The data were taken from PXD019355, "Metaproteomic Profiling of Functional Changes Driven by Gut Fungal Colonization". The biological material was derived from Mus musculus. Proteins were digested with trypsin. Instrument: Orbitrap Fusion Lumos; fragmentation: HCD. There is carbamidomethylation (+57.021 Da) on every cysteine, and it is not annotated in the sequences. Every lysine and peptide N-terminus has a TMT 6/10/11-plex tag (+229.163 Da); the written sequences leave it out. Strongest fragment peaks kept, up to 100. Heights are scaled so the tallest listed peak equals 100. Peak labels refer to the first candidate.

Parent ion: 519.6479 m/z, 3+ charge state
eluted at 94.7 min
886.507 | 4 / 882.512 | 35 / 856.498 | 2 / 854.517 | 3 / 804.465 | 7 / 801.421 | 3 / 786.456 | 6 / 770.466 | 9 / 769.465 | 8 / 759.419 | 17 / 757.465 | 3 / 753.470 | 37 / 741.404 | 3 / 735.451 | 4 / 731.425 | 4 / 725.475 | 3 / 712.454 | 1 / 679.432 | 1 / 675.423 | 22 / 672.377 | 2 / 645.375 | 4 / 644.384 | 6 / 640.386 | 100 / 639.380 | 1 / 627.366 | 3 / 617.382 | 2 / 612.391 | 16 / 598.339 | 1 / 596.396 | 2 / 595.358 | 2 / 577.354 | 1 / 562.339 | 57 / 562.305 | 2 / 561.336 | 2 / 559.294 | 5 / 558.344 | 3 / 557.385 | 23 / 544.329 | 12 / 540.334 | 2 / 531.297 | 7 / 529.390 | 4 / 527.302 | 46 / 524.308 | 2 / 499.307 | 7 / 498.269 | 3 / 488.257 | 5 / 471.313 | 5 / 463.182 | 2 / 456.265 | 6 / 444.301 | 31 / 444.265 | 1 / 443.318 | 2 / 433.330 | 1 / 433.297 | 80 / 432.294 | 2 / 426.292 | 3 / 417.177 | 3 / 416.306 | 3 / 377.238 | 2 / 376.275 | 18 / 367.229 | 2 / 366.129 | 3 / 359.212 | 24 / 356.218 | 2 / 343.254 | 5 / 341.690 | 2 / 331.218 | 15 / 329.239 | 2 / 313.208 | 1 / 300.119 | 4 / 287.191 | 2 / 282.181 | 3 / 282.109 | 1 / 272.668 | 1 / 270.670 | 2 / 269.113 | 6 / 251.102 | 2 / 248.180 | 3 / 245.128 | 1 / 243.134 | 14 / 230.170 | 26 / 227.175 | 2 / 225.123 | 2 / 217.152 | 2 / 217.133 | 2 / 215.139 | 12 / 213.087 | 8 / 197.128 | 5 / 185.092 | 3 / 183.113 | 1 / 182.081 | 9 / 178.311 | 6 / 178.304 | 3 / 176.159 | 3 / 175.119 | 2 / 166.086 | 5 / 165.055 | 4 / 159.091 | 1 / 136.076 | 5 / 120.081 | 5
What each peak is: y1 at 376.275, y2 at 433.297, y2^2 at 217.152, y3 at 562.339, y4 at 675.423, y5 at 804.465, b1 at 359.212, b2 at 456.265, b3 at 527.302, b4 at 640.386, b5 at 753.470, b6 at 882.512, y3-H2O at 544.329, y3-H2O^2 at 272.668, y5-H2O at 786.456, a1 at 331.218, a3 at 499.307, a4 at 612.391, a5 at 725.475, a6 at 854.517, LE-CO internal at 215.139, LE-H2O internal at 225.123, LL internal at 227.175, LE internal at 243.134, PAL internal at 282.181, LLE internal at 356.218, PALLE internal at 524.308, tag ion at 230.170
Ranking:
  EPALLELEGK (99%)
Elemental formula: C65[13C]8H123N13[15N]2O21
Calculated monoisotopic mass: 1555.9227 Da
Precursor mass error: -0.5 ppm
Matched intensity: 65%
Backbone bonds with an ion: 9 of 9
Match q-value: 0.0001
Neutral mass: 1555.922 Da
Order not fixed by the main ion series: none